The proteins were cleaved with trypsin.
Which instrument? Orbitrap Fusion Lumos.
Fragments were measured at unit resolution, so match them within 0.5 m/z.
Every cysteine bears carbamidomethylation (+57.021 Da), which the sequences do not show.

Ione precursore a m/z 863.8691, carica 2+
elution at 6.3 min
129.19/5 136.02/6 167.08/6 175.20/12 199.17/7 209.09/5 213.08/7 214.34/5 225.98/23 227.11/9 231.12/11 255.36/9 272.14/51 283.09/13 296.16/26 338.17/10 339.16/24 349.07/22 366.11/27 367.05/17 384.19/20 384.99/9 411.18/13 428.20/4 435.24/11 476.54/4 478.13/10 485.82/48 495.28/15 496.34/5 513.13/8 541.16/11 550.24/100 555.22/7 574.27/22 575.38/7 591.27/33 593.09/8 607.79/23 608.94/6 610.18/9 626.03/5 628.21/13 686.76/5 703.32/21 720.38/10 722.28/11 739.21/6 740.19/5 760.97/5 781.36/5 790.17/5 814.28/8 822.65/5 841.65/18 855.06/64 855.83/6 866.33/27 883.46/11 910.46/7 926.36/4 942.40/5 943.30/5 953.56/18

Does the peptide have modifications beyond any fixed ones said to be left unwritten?
Yes, specifically cyclisation to pyroglutamate on the N-terminus.

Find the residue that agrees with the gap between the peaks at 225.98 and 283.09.
The residue mass of glycine (G) is 57.02, which matches the gap of 57.11.

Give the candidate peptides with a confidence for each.
[Gln->pyro-Glu]-QNGTEDESYEYRPR (99%)

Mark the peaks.
  136.02 immonium Y
  175.20 y(1)
  209.09 b(2)-NH3
  225.98 b(2)
  272.14 y(2)
  283.09 b(3)
  366.11 b(4)-H2O
  384.19 b(4)
  411.18 y(3)-NH3
  428.20 y(3)
  485.82 y(7)^2
  513.13 b(5)
  550.24 y(8)^2
  574.27 y(4)-NH3
  575.38 y(4)-NH3 iso1
  591.27 y(4)
  607.79 y(9)^2
  610.18 b(6)-H2O
  628.21 b(6)
  703.32 y(5)-NH3
  720.38 y(5)
  739.21 b(7)-H2O
  855.06 p-H2O^2
  866.33 y(6)-NH3
  883.46 y(6)

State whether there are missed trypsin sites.
None present.

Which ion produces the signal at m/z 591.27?
m/z 591.27 is identified as y(4), representing the last 4 residues (YRPR), charge 1+.

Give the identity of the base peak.
The peak at m/z 550.24 comes from y(8)^2, that is, the last 8 residues (ESYEYRPR), charge 2+.

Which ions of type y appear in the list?
y1, y2, y3, y4, y5, y6, y7, y8 and y9.